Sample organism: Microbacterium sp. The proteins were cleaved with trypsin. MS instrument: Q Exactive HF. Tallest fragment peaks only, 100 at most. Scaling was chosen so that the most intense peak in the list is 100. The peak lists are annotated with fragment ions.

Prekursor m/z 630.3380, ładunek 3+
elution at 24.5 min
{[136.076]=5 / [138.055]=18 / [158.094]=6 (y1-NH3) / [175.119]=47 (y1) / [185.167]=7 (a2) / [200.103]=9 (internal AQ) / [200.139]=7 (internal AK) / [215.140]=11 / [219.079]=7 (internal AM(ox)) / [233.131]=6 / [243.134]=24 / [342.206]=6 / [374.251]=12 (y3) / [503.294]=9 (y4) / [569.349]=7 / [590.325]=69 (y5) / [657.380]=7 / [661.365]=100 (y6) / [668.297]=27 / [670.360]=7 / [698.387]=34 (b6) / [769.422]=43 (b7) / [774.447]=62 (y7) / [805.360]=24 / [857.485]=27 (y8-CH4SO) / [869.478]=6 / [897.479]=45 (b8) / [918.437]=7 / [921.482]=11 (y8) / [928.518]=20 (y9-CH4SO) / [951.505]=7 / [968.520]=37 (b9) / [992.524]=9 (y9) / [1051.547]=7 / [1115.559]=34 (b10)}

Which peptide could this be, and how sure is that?
VLRAEEAQAM(ox)IASEAKR 0.99